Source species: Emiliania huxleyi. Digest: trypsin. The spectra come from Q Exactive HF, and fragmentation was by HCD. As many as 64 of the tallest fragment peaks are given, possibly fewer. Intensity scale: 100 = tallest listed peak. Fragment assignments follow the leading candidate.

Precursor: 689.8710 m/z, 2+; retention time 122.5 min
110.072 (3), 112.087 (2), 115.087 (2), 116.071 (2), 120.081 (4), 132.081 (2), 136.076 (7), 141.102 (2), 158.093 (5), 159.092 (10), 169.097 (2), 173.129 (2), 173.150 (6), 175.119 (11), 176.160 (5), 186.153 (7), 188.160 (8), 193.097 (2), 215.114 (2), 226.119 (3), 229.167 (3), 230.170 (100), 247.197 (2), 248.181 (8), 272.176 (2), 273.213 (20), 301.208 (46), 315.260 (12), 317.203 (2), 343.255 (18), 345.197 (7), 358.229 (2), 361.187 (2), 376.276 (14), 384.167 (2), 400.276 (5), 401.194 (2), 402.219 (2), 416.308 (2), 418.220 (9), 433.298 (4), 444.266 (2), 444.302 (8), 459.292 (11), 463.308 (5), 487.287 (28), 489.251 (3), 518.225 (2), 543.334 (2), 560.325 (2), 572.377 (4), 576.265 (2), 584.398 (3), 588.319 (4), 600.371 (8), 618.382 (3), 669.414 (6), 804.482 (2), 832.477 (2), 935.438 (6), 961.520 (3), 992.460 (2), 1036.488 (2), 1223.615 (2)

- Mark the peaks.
  - imm. R-NH3, 112.087
- imm. Y, 136.076
- y1-NH3, 158.093
- imm. W, 159.092
- y1, 175.119
- y2-NH3, 215.114
- internal PAG, 226.119
- cleaved tag, 230.170
- a1, 315.260
- b1, 343.255
- y3-NH3, 401.194
- a2, 416.308
- y3, 418.220
- b2, 444.302
- internal PAGYE, 518.225
- b5, 669.414
- a6, 804.482
- b6, 832.477
- y8, 935.438
- b7, 961.520
- y9, 1036.488

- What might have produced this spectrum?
  [TMT6plex]-LTPAGYEWGR (near certain, 99%)